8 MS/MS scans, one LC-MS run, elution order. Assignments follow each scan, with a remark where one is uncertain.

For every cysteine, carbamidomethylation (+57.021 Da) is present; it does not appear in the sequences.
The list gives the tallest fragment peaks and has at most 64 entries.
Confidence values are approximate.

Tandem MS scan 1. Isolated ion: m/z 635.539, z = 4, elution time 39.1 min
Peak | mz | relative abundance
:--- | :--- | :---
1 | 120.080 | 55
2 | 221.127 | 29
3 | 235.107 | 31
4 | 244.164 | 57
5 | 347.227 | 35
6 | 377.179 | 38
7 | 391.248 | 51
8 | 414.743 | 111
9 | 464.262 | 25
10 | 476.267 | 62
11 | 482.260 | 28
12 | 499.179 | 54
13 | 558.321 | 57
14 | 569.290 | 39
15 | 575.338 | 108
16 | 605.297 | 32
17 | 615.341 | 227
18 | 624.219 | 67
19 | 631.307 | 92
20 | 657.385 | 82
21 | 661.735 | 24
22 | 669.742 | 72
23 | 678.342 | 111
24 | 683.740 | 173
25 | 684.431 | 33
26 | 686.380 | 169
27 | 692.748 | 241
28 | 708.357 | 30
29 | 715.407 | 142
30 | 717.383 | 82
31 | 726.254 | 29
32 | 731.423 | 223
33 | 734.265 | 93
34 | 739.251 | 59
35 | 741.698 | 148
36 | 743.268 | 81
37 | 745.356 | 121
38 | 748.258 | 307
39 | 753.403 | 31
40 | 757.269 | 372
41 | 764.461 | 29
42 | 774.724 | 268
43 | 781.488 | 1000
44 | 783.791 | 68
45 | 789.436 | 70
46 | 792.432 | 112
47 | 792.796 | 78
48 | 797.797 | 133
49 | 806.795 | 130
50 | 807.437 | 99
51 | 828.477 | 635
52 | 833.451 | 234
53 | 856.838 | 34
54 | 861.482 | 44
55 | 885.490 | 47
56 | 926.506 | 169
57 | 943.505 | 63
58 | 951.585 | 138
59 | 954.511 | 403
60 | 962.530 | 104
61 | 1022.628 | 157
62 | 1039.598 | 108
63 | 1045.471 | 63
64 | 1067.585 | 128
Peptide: ENTEGEYSGLEHEVVPGVVESLK plus a calcium ion in place of two protons (+37.947 Da), site not determined, probability 40%
Matched peaks: 347.227 y(3), 414.743 y(8)²⁺, 476.267 y(4), 482.260 int(PGVVE), 569.290 int(PGVVES), 575.338 y(5), 657.385 y(6)-NH3, 683.740 b(12)-H2O²⁺, 692.748 b(12)²⁺, 731.423 y(7), 748.258 b(13)-H2O²⁺, 757.269 b(13)²⁺, 797.797 b(14)-H2O²⁺, 806.795 b(14)²⁺, 828.477 y(8)

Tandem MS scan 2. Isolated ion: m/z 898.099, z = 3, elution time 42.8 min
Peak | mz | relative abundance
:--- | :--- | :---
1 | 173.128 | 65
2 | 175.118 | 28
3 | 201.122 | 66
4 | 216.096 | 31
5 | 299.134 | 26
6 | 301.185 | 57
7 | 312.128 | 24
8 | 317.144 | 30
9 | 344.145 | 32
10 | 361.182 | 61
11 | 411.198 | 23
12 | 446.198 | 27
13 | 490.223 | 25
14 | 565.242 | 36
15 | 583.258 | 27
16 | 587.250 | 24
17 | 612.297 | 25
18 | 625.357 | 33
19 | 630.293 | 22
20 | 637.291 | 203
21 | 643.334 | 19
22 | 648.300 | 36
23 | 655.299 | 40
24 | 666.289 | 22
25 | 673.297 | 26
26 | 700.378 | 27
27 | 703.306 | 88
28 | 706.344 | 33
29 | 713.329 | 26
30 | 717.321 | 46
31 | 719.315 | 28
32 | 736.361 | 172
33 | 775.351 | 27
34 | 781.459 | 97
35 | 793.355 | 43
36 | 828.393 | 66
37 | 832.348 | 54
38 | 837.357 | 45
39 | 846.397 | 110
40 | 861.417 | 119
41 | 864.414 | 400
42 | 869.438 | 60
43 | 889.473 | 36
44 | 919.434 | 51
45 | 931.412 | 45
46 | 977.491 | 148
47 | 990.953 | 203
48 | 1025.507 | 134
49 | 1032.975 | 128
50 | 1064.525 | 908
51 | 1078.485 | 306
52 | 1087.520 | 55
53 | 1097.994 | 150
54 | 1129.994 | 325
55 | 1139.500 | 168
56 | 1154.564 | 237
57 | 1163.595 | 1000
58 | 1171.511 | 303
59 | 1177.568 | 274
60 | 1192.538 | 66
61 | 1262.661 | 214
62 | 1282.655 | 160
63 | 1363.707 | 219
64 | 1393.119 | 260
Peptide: SQTFTTYQDQQTVVSIQVFEGER picked at isotope +1, probability 85%
Cleavages seen: 13 of 22
Matched peaks: 173.128 int(TV-CO), 175.118 y(1), 201.122 int(TV), 216.096 b(2), 299.134 b(3)-H2O, 317.144 b(3), 361.182 y(3), 446.198 b(4)-H2O, 490.223 y(4), 637.291 y(5), 648.300 b(6)-H2O, 736.361 y(6), 846.397 y(7)-H2O, 864.414 y(7), 977.491 y(8), 1064.525 y(9), 1163.595 y(10), 1262.661 y(11), 1363.707 y(12)

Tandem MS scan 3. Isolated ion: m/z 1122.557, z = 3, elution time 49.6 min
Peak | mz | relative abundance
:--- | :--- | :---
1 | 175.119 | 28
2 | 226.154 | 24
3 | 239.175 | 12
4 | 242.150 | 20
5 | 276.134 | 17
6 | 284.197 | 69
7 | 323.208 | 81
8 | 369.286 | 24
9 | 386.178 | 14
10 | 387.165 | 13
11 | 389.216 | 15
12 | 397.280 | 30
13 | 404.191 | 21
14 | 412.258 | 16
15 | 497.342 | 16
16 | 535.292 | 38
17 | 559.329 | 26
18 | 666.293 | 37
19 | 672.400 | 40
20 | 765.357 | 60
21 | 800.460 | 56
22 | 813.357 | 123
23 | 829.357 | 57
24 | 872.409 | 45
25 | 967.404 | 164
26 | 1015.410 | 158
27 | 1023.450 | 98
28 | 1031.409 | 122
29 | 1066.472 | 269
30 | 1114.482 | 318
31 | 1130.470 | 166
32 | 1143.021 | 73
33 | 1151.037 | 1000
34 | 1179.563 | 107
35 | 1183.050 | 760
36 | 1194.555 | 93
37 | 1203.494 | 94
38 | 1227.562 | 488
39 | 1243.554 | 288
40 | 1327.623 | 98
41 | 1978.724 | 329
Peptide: IGLIQFQISPPKPDMENNVIVSDYTQM[Oxidation]DR picked at isotope +1, probability 50% or IGLIQFQISPPKPDM[Oxidation]ENNVIVSDYTQMDR picked at isotope +1, probability 40%
Same sequence; the site is what is uncertain.
Matched peaks, taking the likeliest candidate: 175.119 y(1), 284.197 b(3), 323.208 int(PPK), 369.286 a(4), 389.216 int(IQF), 397.280 b(4), 404.191 int(QFQ), 412.258 int(GLIQ), 666.293 y(5), 672.400 b(6), 765.357 y(6)-CH4SO, 800.460 b(7), 829.357 y(6), 967.404 y(8)-CH4SO, 1031.409 y(8), 1130.470 y(9), 1151.037 y(20)-CH4SO²⁺, 1179.563 y(10)-CH4SO, 1183.050 y(20)²⁺, 1243.554 y(10)

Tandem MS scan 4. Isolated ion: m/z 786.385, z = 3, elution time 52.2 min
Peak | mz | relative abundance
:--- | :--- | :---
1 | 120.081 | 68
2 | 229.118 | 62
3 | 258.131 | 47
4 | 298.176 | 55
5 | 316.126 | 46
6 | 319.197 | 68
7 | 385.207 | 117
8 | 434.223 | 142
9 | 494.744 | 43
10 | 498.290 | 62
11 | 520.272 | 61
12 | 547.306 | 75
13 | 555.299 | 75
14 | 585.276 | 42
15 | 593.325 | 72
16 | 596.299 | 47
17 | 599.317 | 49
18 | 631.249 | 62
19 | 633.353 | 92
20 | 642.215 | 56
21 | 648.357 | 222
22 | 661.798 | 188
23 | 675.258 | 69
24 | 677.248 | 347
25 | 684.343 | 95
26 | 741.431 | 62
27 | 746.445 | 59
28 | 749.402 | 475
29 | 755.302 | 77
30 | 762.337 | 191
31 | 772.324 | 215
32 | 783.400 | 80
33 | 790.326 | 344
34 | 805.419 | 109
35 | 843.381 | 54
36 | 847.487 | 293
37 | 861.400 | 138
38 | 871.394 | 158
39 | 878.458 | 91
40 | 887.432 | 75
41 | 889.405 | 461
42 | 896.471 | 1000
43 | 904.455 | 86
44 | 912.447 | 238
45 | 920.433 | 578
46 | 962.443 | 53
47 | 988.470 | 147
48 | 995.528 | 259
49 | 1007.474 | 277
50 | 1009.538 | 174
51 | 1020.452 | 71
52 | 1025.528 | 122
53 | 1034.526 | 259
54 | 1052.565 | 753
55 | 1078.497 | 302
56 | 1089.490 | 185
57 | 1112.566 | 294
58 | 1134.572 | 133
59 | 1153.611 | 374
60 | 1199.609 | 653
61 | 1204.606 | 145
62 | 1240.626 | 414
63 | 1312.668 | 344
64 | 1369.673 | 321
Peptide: W[Dioxidation]GSAGADIVVESTGVFTTLDTAK, probability 80%
Matched peaks: 120.081 imm F, 229.118 int(DI), 319.197 y(3), 434.223 y(4), 547.306 y(5), 648.357 y(6), 677.248 b(7), 749.402 y(7), 762.337 a(8), 772.324 b(8)-H2O, 790.326 b(8), 871.394 b(9)-H2O, 878.458 y(8)-H2O, 889.405 b(9), 896.471 y(8), 988.470 b(10), 995.528 y(9), 1052.565 y(10), 1153.611 y(11), 1240.626 y(12), 1369.673 y(13)

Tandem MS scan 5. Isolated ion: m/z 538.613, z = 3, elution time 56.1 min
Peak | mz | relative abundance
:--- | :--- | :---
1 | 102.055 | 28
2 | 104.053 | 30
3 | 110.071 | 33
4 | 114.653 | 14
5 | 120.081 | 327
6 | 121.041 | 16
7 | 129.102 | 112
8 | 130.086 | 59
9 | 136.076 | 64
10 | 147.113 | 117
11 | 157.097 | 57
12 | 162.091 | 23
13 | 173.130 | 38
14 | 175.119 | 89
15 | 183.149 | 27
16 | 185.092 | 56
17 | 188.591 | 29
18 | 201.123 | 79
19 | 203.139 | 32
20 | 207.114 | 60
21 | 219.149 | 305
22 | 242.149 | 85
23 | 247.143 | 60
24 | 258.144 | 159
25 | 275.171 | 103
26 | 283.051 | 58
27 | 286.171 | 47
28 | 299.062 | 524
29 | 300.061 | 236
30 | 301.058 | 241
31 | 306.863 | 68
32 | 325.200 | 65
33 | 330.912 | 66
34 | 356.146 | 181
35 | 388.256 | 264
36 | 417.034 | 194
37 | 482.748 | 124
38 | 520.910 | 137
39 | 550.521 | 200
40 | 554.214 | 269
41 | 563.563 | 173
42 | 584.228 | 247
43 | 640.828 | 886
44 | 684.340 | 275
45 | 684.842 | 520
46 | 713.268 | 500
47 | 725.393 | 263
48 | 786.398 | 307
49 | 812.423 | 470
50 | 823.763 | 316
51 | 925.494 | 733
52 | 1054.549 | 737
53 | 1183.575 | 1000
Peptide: unidentified

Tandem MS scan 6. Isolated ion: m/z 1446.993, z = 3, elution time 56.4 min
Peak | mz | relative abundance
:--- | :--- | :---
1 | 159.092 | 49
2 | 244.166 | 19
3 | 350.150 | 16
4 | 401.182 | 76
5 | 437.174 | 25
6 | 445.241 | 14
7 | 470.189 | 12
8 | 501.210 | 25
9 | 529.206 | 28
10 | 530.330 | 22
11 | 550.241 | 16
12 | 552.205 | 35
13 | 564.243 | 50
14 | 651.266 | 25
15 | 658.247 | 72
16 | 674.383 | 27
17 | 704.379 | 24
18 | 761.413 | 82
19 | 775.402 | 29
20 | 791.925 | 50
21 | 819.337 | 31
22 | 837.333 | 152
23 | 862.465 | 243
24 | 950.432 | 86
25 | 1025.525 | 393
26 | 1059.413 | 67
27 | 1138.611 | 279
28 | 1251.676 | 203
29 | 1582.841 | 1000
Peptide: DVWYSDAISEQSPDCGVEWVDAEDPSFLLYTSGSTGKPK picked at isotope +3, probability 85%
Cleavages seen: 14 of 38
Matched peaks: 159.092 imm W, 244.166 y(2), 350.150 int(WY), 401.182 b(3), 445.241 int(PSFL), 529.206 int(PDCGV), 530.330 y(5), 552.205 int(WYSD), 564.243 b(4), 651.266 b(5), 658.247 int(PDCGVE), 674.383 y(7), 761.413 y(8), 791.925 y(15)²⁺, 819.337 b(7)-H2O, 837.333 b(7), 862.465 y(9), 950.432 b(8), 1025.525 y(10), 1138.611 y(11), 1251.676 y(12), 1582.841 y(15)

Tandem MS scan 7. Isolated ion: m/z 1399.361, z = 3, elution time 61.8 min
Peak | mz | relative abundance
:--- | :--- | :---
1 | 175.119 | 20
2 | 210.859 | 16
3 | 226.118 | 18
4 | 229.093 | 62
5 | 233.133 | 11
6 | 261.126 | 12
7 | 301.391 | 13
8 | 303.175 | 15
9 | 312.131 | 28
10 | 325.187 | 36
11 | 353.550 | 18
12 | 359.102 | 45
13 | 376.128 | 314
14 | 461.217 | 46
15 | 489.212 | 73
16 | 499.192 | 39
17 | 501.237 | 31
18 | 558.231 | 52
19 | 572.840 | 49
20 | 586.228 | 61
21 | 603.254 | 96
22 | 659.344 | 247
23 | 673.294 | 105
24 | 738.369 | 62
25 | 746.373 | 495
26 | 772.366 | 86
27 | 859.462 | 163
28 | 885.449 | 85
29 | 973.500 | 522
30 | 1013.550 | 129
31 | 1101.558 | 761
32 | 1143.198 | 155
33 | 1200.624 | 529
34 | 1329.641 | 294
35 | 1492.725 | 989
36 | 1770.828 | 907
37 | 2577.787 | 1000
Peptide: NNM[Oxidation]INPQFQGDVLKPLNIEQLYDYEVQNLSGGELQR picked at isotope +3, probability 70% or NNM[Oxidation]INPQFQGDVLKPLN[Deamidated]IEQLYDYEVQNLSGGELQR picked at isotope +2, probability 10%
A deamidated peptide is hard to tell from a heavier isotope of the unmodified one.
Matched peaks, taking the likeliest candidate: 175.119 y(1), 226.118 int(PQ), 229.093 b(2), 233.133 int(M[Oxidation]I-CO), 261.126 int(M[Oxidation]I), 303.175 y(2), 312.131 b(3)-CH4SO, 325.187 int(INP), 359.102 b(3)-NH3, 376.128 b(3), 461.217 a(4), 489.212 b(4), 586.228 b(5)-NH3, 603.254 b(5), 659.344 y(6), 673.294 int(PQFQGD), 738.369 y(13)-NH3²⁺, 746.373 y(7), 859.462 y(8), 973.500 y(9), 1101.558 y(10), 1200.624 y(11), 1492.725 y(13), 1770.828 y(15)

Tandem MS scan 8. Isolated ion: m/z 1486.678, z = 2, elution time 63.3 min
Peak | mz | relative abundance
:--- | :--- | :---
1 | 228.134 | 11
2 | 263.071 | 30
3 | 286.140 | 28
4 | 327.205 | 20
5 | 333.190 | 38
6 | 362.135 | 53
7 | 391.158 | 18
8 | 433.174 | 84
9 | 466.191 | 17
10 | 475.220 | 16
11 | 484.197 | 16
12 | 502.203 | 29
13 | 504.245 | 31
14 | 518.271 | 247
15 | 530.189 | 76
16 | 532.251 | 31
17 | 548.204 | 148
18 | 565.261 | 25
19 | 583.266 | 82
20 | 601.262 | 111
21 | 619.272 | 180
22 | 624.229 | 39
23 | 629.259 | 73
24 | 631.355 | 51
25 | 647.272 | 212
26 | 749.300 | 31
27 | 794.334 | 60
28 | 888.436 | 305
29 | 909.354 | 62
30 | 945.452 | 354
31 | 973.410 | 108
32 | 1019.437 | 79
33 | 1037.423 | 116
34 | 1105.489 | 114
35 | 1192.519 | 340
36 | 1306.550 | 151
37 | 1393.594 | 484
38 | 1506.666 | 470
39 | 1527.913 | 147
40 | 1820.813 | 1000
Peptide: DGIM[Oxidation]DVFDQIGGTVLSNSCGPCIGQWK picked at isotope +2, probability 99%
Cleavages seen: 18 of 26
Matched peaks: 228.134 int(IGG), 263.071 int(M[Oxidation]D), 286.140 b(3), 333.190 y(2), 362.135 int(M[Oxidation]DV), 391.158 int(FDQ), 433.174 b(4), 475.220 int(IM[Oxidation]DV), 504.245 int(FDQI), 518.271 y(4), 530.189 b(5)-H2O, 548.204 b(5), 583.266 b(6)-CH4SO, 619.272 a(6), 629.259 b(6)-H2O, 631.355 y(5), 647.272 b(6), 794.334 b(7), 888.436 y(7), 909.354 b(8), 945.452 y(8), 1037.423 b(9), 1105.489 y(9), 1192.519 y(10), 1306.550 y(11), 1393.594 y(12), 1506.666 y(13), 1820.813 y(17)

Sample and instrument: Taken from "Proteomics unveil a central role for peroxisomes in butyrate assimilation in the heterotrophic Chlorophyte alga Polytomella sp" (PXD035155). Sample origin: Polytomella sp. SAG 198.80. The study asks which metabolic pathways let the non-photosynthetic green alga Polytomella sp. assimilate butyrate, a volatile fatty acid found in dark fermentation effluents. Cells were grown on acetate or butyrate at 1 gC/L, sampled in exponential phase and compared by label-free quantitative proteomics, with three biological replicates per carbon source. Conditions of this sample: strain: SAG 198.80; material: cells; medium: HAP medium with acetate (1 gC/L); time: exponential growth phase. Digestion was done with trypsin. What were the spectra measured on? Q Exactive HF.